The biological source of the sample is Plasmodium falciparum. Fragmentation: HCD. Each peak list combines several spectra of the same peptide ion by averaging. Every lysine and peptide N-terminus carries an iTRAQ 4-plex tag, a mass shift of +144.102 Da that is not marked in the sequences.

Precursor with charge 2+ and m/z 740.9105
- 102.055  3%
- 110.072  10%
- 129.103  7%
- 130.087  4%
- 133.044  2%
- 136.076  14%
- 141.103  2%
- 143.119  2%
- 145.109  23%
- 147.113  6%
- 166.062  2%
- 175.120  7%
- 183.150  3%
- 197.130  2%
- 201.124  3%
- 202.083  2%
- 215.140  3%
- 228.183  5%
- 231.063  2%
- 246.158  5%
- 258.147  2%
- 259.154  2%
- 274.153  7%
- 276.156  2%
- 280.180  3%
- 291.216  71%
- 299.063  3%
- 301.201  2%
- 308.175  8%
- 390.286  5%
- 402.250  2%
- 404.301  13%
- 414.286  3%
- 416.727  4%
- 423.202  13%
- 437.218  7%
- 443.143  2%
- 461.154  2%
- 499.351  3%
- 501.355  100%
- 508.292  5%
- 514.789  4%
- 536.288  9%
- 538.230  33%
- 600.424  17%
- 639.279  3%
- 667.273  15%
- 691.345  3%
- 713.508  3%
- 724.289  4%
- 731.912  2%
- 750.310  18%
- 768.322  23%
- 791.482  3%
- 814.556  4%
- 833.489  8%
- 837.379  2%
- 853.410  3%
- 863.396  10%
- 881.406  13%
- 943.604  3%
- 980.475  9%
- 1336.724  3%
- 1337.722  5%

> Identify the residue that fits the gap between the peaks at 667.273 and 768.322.
Here the gap is 101.049, a match for threonine (T) with its residue mass of 101.048.

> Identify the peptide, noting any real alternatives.
1. YDDETIVPLK, probability 99%

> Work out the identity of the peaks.
102.055: imm(E), 136.076: imm(Y), 145.109: cleaved tag, 197.130: VP internal, 215.140: TI internal, 231.063: DD internal, 280.180: a1, 291.216: y1, 308.175: b1, 404.301: y2, 423.202: b2, 461.154: DDET internal, 501.355: y3, 538.230: b3, 600.424: y4, 639.279: a4, 667.273: b4, 713.508: y5, 731.912: prec-H2O^2+, 750.310: b5-H2O, 768.322: b5, 814.556: y6, 853.410: a6, 863.396: b6-H2O, 881.406: b6, 943.604: y7, 980.475: b7